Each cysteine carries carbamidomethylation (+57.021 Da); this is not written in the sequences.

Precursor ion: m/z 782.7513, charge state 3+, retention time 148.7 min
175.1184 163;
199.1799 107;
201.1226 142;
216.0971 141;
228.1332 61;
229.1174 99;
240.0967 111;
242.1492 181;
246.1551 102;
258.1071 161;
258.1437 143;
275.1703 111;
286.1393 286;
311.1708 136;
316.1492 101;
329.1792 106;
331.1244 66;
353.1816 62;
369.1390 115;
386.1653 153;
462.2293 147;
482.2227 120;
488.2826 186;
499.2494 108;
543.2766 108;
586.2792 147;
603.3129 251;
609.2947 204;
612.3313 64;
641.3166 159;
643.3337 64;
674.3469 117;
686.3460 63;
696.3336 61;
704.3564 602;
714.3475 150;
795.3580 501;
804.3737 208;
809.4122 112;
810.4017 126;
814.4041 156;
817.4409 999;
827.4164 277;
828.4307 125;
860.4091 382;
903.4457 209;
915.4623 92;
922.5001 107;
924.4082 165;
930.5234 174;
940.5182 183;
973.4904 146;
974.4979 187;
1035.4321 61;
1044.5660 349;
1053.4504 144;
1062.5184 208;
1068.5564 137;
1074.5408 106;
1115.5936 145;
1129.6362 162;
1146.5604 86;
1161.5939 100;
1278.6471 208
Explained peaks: {"y2": 275.1703, "y4": 488.2826, "y5": 603.3129, "y6": 704.3564, "y7": 817.4409, "y8": 930.5234, "y9": 1044.5660, "y10": 1115.5936, "y11": 1278.6471, "b3": 216.0971, "b4": 329.1792, "b6": 586.2792, "b7": 714.3475, "b8": 827.4164, "b9": 940.5182, "b10": 1068.5564, "y2-NH3": 258.1437, "y6-H2O": 686.3460, "b4-H2O": 311.1708, "b7-H2O": 696.3336, "b8-H2O": 809.4122, "b8-NH3": 810.4017, "b9-H2O": 922.5001, "int(SI)": 201.1226, "int(NI)": 228.1332, "int(QE-H2O)": 240.0967, "int(IQ)": 242.1492, "int(QE)": 258.1071, "int(TDN)": 331.1244, "int(QEQ)": 386.1653, "int(IQEQ)": 499.2494}
Peptide candidates:
  GASIQEQILQYANILTDNVQK (high)
Modifications: none; Calculated monoisotopic mass: 2345.2227 Da; Stretches of unproven order: G1-S3, Q5-E6, N18-V19, Q20-K21
Likely also present: AFVHWYVGEGM(ox)EEGEFSEAR (3+), giving y1 175.1184, y2 246.1551, y4 462.2293, y5 609.2947, b5 641.3166, y7 795.3580, b7 903.4457, y8 924.4082, y9 1053.4504

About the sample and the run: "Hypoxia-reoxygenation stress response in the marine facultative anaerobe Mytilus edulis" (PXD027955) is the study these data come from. In terms of species, the sample is from Mytilus edulis. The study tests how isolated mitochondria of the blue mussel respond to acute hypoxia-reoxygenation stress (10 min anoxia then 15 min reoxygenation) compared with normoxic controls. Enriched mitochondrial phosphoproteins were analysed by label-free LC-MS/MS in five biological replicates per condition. Recorded for this sample: material: digestive gland mitochondria; extract: phosphoprotein enrichment; treatment: normoxic control. Proteins were cut into peptides with trypsin. Instrument used: Q Exactive.